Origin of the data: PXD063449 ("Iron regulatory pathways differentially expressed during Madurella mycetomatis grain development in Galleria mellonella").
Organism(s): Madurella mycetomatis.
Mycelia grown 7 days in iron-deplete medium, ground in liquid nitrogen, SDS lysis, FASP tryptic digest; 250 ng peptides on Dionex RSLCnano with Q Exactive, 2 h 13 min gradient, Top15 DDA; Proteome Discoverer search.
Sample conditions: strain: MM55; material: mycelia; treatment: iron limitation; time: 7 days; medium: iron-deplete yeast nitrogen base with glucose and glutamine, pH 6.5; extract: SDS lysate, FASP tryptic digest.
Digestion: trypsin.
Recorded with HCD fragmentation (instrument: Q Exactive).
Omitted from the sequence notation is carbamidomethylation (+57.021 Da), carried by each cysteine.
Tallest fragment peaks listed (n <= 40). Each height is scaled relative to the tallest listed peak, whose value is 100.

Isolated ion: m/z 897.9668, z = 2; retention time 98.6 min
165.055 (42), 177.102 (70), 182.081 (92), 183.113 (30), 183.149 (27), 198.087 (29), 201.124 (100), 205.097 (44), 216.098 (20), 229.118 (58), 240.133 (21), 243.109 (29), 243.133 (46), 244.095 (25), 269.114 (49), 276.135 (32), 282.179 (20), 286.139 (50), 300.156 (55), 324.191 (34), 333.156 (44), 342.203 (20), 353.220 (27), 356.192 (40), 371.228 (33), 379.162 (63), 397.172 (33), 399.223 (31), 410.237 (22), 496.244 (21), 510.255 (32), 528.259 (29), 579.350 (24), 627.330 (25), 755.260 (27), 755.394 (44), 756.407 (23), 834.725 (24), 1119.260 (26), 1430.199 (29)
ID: EVLEGVLGANLVGFQSY [good, 90%]
Mods: none
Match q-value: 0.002
Organism: Madurella mycetomatis
Peptide ends: one end was not made by the enzyme
Residues whose order the peaks leave open: E1-V2, E4-V6, L7-F14
Marked peaks: 182.08 [y1] | 269.11 [y2] | 397.17 [y3] | 229.12 [b2] | 342.20 [b3] | 627.33 [b6] | 379.16 [y3-H2O] | 324.19 [b3-H2O] | 510.26 [b5-H2O] | 201.12 [a2] | 243.11 [int. GAN] | 286.14 [int. EGV] | 300.16 [int. LEG] | 333.16 [int. GFQ] | 356.19 [int. LGAN] | 399.22 [int. VLEG]